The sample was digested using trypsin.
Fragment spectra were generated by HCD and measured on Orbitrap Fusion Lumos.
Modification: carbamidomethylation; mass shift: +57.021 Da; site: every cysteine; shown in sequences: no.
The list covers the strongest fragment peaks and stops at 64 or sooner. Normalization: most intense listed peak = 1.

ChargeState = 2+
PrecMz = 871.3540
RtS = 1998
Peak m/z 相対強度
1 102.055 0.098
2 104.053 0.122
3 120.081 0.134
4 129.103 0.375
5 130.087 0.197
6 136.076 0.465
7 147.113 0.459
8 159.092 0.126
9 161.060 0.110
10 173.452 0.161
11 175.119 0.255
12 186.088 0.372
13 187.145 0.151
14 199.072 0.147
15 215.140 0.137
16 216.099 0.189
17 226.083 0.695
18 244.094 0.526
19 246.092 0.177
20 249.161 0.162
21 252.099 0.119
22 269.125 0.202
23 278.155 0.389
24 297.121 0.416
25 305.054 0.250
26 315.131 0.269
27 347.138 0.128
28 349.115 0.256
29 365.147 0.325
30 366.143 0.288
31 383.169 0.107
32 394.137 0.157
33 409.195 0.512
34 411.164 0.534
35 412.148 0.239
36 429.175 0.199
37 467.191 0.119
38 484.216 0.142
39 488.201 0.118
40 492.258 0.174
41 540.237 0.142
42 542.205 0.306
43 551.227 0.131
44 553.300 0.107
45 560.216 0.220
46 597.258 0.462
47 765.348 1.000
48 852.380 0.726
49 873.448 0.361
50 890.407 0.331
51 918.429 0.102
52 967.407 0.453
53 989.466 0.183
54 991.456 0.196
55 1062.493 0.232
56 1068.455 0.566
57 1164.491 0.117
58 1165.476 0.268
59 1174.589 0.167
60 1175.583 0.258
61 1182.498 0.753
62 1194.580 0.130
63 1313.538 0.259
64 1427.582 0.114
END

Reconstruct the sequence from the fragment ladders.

Precursor: m/z 871.3540; charge: 2+; neutral mass: 1740.693 Da.

Here is the y series, read from the C-terminus and starting from water plus a proton (19.018):
y1 147.113: +128.095 = K
y2 278.155: +131.042 = M
y3 409.195: +131.040 = M
y4 540.237: +131.042 = M
y5 597.258: +57.021 = G
y7 765.348: +168.090 = a gap consistent with A + P
y8 852.380: +87.032 = S
y9 967.407: +115.027 = D
y10 1068.455: +101.048 = T
y11 1182.498: +114.043 = N
y12 1313.538: +131.040 = M
y13 1427.582: +114.044 = N
Delta mass, final y ion to intact peptide (MH+): 314.12 = a gap consistent with Q + W

Take a proton (1.007) as the start and read the b series from the N-terminus:
b2 244.094: +243.087 = a gap consistent with D + Q, or E + N, or G + W
b3 315.131: +71.037 = A
b4 429.175: +114.044 = N
b5 560.216: +131.041 = M

Sequence with mass gaps: [243.087 Da]ANMNTDS[168.090 Da]GMMMK.

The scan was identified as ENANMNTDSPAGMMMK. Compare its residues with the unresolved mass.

243.087 Da is EN, whose residues add up to 243.086.
168.090 Da is PA, whose residues add up to 168.090.
The whole peptide comes to 1740.694 Da, against 1740.693 measured.

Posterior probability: 99%
Ions assigned: 147.113 y1 | 278.155 y2 | 409.195 y3 | 540.237 y4 | 597.258 y5 | 765.348 y7 | 852.380 y8 | 967.407 y9 | 1068.455 y10 | 1182.498 y11 | 1313.538 y12 | 1427.582 y13 | 244.094 b2 | 315.131 b3 | 429.175 b4 | 560.216 b5 | 129.103 y1-H2O | 130.087 y1-NH3 | 1164.491 y11-H2O | 1165.476 y11-NH3 | 226.083 b2-H2O | 297.121 b3-H2O | 411.164 b4-H2O | 412.148 b4-NH3 | 542.205 b5-H2O | 102.055 a1 | 216.099 a2 | 186.088 NA internal | 246.092 NM internal | 347.138 MNT internal | 488.201 PAGMM internal | 104.053 imm M